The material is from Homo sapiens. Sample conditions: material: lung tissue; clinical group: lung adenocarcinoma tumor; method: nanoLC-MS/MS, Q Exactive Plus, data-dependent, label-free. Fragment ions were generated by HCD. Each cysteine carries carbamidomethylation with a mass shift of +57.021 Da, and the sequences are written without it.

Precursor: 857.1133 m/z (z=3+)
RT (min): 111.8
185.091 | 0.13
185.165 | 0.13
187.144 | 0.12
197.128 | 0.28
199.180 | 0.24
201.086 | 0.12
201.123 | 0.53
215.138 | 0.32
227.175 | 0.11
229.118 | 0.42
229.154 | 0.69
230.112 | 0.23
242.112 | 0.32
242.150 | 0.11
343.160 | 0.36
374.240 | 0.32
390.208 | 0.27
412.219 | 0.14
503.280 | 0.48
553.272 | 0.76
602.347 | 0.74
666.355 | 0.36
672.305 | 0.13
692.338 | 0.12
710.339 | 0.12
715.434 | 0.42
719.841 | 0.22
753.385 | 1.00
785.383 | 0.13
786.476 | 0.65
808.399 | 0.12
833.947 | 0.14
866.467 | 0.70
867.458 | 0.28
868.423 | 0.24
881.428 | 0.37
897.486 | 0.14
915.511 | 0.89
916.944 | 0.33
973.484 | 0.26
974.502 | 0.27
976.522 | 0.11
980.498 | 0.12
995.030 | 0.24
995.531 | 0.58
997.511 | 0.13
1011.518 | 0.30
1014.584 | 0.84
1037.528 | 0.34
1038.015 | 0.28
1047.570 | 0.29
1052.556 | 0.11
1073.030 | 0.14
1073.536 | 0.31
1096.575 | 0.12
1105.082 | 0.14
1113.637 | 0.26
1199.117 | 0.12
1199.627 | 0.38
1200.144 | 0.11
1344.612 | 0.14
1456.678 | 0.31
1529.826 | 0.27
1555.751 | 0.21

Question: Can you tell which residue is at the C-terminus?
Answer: Lysine (K).

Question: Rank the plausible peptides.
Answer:
  ATSTDAASVVHSTDLVVEAIVENLK (99%)

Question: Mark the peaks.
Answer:
374.240: y3 +NLK
503.280: y4 +E
602.347: y5 +V
715.434: y6 +I
786.476: y7 +A
915.511: y8 +E
1014.584: y9 +V
1113.637: y10 +V
1529.826: y14
833.947: y15++ +H
976.522: y18++ +SVV
1047.570: y20++ +AA
1105.082: y21++ +D
1199.117: y23++ +ST
672.305: b14++
1456.678: b15 +L
1555.751: b16 +V
897.486: y8-H2O
1096.575: y21-NH3++
242.112: b3-H2O
343.160: b4-H2O
719.841: b15-H2O++
230.112: int. AAS

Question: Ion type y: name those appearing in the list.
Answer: y3, y4, y5, y6, y7, y8, y9, y10, y14, y15, y18, y20, y21 and y23.

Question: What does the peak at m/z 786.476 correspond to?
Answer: Assignment for m/z 786.476: y7, i.e. the last 7 residues (AIVENLK), charge 1+.

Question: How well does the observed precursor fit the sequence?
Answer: The calculated m/z is 857.1167, so the error is -4.0 ppm.

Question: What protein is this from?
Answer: Hydroxyacyl-coenzyme A dehydrogenase, mitochondrial (HADH, Q16836), residues 101 to 125.